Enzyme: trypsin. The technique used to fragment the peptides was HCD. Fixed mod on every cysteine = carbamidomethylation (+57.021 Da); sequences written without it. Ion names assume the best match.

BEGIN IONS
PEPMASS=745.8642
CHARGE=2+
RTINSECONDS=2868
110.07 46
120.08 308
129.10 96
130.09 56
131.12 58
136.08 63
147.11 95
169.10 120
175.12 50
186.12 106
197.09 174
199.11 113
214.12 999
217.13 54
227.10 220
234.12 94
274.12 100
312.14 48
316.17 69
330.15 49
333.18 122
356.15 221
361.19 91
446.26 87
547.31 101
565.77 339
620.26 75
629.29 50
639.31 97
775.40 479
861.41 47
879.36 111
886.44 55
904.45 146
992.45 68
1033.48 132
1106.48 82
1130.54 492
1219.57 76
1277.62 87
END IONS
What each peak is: 147.11 -> y1 +K, 333.18 -> y3 +GE, 446.26 -> y4 +L, 547.31 -> y5 +T, 775.40 -> y7 +PM, 904.45 -> y8 +E, 1033.48 -> y9 +E, 1130.54 -> y10 +P, 565.77 -> y10++, 1277.62 -> y11 +F, 639.31 -> y11++, 214.12 -> b2 +VN, 361.19 -> b3 +F, 129.10 -> y1-H2O, 130.09 -> y1-NH3, 886.44 -> y8-H2O, 197.09 -> b2-NH3, 186.12 -> a2, 199.11 -> int PE-CO, 227.10 -> int PE, 312.14 -> int PMT-H2O, 330.15 -> int PMT, 356.15 -> int PEE, 629.29 -> int PMTLGE, 120.08 -> immonium F
Suggested sequence: VNFPEEPMTLGEK
Match confidence: very strong, 99%
Mods: none
Monoisotopic mass: 1489.7123 Da
Precursor error: +1.0 ppm
Explained intensity: 81%
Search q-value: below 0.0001
Neutral mass: 1489.714 Da
Residues the ladder does not order: V1-N2, P7-M8, G11-E12